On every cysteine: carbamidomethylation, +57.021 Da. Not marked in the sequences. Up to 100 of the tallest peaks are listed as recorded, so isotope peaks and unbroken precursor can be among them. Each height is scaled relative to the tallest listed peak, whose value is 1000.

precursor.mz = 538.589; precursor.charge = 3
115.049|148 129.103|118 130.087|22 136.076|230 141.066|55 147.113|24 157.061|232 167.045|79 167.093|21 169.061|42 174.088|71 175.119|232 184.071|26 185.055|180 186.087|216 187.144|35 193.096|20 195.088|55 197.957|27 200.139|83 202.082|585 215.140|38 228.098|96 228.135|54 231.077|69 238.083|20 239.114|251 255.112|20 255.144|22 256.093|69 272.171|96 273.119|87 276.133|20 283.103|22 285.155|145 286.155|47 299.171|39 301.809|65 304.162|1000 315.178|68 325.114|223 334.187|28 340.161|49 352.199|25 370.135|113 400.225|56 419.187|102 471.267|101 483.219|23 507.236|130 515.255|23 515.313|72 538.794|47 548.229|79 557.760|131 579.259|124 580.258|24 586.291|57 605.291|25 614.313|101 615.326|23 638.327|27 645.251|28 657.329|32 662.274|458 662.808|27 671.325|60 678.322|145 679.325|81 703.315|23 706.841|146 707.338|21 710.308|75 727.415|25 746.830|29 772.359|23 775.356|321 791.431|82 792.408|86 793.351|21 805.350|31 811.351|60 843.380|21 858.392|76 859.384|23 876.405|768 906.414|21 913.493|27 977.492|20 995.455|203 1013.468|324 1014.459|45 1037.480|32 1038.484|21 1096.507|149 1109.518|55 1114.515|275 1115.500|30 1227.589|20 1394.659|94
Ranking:
1) SNANITHTINEDER	confident, 99%
Elemental formula: C64H104N22O27; Calculated mass: 1612.7441 Da; Matched intensity: 65%; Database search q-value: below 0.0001; Protein's organism: Sordaria macrospora; Measured neutral mass: 1612.745 Da; Specificity: one end was not made by the enzyme; Residues the ladder does not order: S1-N2
Peak annotations: y2 304.162, y7 876.405, b2 202.082, y5 662.274, y8 1013.468, y6 775.356, y9 1114.515, internal-TH 239.114, y1 175.119, internal-NA 186.087, y8-H2O 995.455, b2-NH3 185.055, y9-H2O 1096.507, y12 2+ 706.841, y9 2+ 557.760, y8 2+ 507.236, b4-NH3 370.135, y3 419.187, y12-H2O 1394.659, b3 273.119, internal-NI-CO 200.139, y4 548.229, y7-H2O 858.392, a2 174.088, b3-NH3 256.093, y11 2+ 671.325, internal-NI 228.135, internal-THT 340.161, y2-H2O 286.155, internal-ANI 299.171, internal-IT 215.140, internal-IT-CO 187.144, y5-NH3 645.251, internal-ITH-H2O 334.187, y11-NH3 2+ 662.808, b2-H2O 184.071, y10-H2O 2+ 605.291, internal-ITH 352.199, b5-NH3 483.219, y7-NH3 859.384, y12 2+ M+1 707.338, y10 1227.589, b3-H2O 255.112

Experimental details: The sample was taken from Sordaria macrospora. Conditions of this sample: strain: R19027 (wild type); genotype: wild type; genome: PRJNA391581; material: mycelium; time: 7 days; medium: BMM liquid medium; method: trypsin digestion, pH 8. Enzyme: trypsin.